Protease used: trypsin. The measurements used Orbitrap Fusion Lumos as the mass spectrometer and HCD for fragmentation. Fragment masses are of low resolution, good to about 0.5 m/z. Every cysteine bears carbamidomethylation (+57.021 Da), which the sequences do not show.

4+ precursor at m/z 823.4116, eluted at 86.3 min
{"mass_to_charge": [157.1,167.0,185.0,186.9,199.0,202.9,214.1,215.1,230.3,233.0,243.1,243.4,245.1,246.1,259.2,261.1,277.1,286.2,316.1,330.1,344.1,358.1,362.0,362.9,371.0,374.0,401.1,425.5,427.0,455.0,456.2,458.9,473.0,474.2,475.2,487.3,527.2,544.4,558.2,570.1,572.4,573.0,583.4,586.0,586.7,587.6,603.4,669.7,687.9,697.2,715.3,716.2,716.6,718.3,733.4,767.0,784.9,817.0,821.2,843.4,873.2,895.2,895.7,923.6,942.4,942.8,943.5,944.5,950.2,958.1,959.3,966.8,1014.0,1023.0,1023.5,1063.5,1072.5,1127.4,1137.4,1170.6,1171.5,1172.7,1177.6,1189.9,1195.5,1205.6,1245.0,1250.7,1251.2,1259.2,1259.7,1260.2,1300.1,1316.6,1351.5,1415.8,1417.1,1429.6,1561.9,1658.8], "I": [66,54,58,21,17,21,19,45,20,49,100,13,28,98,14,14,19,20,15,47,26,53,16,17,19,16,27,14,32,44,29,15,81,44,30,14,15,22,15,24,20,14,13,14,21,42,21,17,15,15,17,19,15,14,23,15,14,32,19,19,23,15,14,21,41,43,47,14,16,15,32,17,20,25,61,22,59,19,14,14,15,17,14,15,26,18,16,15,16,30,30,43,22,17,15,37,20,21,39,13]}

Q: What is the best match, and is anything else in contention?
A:
#1 EMDDVAIEDEVLEQLFKDTKPELEIDVK (prob. 0.99)

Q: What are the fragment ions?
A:
233.0,a2
243.1,b2-H2O
246.1,y2
261.1,b2
344.1,y3-NH3
358.1,b3-H2O
473.0,b4-H2O
603.4,y5
716.2,y6
942.8,y8
1023.5,y17++
1072.5,y18++
1137.4,y19++
1171.5,y10
1259.2,y21++
1351.5,y23++
1561.9,y13

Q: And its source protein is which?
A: Nibrin (NBN, O60934), residues 552 to 579.

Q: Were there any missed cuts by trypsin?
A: 1, after K17.

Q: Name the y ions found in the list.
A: y2, y5, y6, y8, y10, y13, y17, y18, y19, y21 and y23.